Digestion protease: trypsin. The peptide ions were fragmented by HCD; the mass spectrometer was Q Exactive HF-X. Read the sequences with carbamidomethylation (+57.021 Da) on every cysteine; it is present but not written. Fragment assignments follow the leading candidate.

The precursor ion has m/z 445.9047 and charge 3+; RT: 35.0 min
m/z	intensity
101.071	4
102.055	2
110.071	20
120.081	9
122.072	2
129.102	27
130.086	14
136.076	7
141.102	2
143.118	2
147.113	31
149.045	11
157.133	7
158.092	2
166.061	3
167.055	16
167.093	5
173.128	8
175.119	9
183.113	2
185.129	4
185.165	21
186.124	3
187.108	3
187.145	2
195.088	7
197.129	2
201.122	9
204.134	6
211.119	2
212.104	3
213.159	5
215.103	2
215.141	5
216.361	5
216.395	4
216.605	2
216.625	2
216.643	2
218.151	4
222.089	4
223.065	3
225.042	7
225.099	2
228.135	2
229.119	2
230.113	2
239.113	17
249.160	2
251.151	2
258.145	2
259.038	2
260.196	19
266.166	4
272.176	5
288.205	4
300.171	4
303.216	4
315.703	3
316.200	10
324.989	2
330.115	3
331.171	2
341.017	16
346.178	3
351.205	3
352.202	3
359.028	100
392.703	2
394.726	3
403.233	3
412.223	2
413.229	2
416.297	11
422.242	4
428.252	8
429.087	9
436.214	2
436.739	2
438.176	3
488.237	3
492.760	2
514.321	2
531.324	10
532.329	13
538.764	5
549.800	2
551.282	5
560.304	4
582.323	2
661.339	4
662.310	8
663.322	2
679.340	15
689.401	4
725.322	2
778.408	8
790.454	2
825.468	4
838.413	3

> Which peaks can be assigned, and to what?
y1: 147.113
y2: 260.196
y5: 560.304
y7²⁺: 392.703
y9²⁺: 492.760
y11³⁺: 412.223
b2: 239.113
b3: 352.202
b10²⁺: 538.764
y1-H2O: 129.102
y1-NH3: 130.086
y4-H2O: 428.252
a2: 211.119
internal-HNAD: 438.176
Imm-H: 110.071

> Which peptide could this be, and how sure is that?
THLSLSHNADLK - near certain